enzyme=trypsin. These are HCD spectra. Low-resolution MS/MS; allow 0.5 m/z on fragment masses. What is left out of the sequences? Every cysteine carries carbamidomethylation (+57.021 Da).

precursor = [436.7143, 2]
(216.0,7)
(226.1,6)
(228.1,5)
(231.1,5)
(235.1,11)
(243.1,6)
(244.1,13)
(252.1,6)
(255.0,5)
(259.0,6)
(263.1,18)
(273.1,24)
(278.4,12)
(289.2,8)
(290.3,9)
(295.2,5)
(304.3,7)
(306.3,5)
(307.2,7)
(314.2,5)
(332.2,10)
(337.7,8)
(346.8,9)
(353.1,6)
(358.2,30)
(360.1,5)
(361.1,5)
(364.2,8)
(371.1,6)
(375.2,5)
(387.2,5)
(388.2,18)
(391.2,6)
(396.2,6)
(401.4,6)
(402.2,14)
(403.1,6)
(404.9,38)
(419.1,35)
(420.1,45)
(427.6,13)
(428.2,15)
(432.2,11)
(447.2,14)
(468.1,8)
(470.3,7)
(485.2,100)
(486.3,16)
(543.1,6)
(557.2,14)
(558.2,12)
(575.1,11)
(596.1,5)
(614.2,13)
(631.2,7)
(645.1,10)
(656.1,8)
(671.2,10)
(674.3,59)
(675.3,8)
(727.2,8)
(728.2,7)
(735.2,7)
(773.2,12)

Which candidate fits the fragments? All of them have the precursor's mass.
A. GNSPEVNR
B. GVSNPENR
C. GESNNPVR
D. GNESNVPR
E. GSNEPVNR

Choose E, GSNEPVNR.

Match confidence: high, 99%
Explained peaks:
y2: 289.2
y3: 388.2
y4: 485.2
y5: 614.2
b3: 259.0
b5-NH3: 468.1
a3: 231.1
a4: 360.1
prec-H2O(2+): 427.6
y4 isotope: 486.3